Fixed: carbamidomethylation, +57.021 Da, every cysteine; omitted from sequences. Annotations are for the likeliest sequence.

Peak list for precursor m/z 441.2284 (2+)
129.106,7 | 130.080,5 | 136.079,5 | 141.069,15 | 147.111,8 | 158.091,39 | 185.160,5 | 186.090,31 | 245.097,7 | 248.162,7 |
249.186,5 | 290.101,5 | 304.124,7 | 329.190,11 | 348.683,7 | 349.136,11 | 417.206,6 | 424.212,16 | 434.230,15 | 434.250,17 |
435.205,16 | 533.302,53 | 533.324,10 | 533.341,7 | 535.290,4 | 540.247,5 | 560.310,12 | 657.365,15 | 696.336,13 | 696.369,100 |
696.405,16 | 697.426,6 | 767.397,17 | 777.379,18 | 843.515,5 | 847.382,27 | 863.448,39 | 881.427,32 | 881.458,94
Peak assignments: y1 +K at 147.111, y2 +T at 248.162, y3 +W at 434.230, y4 +V at 533.302, y5 +Y at 696.369, y5 2+ at 348.683, y6 +A at 767.397, b2 +NA at 186.090, b3 +Y at 349.136, y1-NH3 at 130.080, y3-NH3 at 417.206, a2 at 158.091
Putative peptide: NAYVWTK
Match probability: 99%
Modifications: none
Elemental formula: C42H60N10O11
Theoretical neutral mass: 880.4443 Da
Error: -2.3 ppm
Intensity explained: 42%
Bonds covered: 6 of 6
Protein: WD domain, G-beta repeat protein (X801_09639, A0A1S8WJE5)
Measured neutral mass: 880.442 Da
Order not fixed by the main ion series: none

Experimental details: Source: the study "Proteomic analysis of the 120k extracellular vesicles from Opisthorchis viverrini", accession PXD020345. This one is from Opisthorchis viverrini. The sample: material: 120k extracellular vesicles from adult worm excretory/secretory products; medium: RPMI 1640 with 1% glucose; extract: intravesicular cargo proteins (sonication release); fraction: gel slice 3. The digestion used trypsin. Instrument used: TripleTOF 6600.